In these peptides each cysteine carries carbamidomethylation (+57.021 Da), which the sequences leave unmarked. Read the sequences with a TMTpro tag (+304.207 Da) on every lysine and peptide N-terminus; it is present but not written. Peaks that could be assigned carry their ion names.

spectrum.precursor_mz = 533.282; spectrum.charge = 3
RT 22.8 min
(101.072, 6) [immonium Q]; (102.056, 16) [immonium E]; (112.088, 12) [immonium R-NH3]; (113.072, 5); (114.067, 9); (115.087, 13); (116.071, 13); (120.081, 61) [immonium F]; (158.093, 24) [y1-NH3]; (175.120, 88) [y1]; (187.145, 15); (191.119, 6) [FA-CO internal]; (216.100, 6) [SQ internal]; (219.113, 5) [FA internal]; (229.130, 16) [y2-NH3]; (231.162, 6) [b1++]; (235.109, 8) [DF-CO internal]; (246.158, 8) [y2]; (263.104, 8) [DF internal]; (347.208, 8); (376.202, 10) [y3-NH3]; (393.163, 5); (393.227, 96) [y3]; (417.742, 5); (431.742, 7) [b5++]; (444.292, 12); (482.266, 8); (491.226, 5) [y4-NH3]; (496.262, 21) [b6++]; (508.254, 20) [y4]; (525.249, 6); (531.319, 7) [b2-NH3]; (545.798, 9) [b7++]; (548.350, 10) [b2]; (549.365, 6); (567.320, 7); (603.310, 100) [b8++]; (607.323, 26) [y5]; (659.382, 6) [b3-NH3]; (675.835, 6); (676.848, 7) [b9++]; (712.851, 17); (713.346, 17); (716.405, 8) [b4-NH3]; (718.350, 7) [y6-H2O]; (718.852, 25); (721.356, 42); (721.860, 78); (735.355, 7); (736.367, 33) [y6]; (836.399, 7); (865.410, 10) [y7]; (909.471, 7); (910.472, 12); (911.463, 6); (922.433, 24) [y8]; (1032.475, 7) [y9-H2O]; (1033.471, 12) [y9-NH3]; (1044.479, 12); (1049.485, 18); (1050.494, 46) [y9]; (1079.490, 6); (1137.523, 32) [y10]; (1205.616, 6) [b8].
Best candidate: RSQGEEVDFAR [confident]
Formula: C61[13C]7H109N19[15N]2O23
Calculated monoisotopic mass: 1596.8181 Da
Bond coverage: 10 of 10
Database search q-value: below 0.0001
From protein: N(G),N(G)-dimethylarginine dimethylaminohydrolase 1 (Ddah1, Q9CWS0)
Observed mass: 1596.824 Da

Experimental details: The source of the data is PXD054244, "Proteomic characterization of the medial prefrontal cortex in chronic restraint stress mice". organism=Mus musculus. Sample conditions: material: medial prefrontal cortex. Protease for the digest: trypsin. Which instrument? Orbitrap Fusion Lumos.